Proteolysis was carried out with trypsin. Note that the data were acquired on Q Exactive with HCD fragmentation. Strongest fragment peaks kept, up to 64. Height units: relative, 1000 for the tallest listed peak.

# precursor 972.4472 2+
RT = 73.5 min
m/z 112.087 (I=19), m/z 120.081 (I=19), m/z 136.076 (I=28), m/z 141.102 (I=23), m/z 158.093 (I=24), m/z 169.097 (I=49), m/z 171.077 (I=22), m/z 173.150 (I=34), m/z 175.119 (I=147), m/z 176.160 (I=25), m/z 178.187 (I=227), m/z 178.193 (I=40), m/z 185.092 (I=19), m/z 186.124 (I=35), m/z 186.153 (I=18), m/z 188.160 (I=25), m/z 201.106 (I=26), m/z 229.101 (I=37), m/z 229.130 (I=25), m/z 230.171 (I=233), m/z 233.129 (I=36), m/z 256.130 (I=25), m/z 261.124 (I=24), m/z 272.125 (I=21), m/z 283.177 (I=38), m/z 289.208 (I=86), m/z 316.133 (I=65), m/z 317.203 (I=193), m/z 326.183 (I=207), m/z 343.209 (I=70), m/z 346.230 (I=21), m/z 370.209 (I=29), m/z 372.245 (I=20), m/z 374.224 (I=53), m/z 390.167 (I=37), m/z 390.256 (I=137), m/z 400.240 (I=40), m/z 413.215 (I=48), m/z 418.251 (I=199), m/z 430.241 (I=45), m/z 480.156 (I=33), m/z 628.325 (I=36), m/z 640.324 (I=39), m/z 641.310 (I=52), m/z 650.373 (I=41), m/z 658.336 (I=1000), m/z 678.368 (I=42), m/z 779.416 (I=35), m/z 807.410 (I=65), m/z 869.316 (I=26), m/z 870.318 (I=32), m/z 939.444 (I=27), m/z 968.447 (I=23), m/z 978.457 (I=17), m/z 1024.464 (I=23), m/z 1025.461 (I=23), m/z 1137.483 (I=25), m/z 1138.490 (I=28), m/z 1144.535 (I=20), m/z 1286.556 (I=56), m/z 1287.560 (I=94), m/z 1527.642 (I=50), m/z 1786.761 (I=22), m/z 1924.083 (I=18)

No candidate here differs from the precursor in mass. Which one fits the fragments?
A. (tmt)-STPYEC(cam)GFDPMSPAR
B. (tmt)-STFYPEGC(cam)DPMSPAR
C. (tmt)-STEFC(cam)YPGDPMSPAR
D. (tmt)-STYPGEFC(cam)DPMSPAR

A, that is, (tmt)-STPYEC(cam)GFDPMSPAR.

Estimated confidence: 99%
Assignments: y1 at 175.119, y3 at 343.209, y4 at 430.241, y6 at 658.336, y10 at 1137.483, b1 at 317.203, b2 at 418.251, b4 at 678.368, b5 at 807.410, b7 at 1024.464, b9 at 1286.556, y1-NH3 at 158.093, y2-NH3 at 229.130, y3-NH3 at 326.183, y4-NH3 at 413.215, y6-H2O at 640.324, y6-NH3 at 641.310, b2-H2O at 400.240, a1 at 289.208, a2 at 390.256, a4 at 650.373, a5 at 779.416, internal PA-CO at 141.102, internal PA at 169.097, internal SP at 185.092, internal PM-CO at 201.106, internal PM at 229.101, internal PY-CO at 233.129, internal SPA at 256.130, internal PY at 261.124, internal PMS at 316.133, internal PYE at 390.167, internal C(cam)GFD at 480.156, immonium R-NH3 at 112.087, immonium F at 120.081, immonium Y at 136.076, intact tag at 230.171, b7 M+1 at 1025.461, y10 M+1 at 1138.490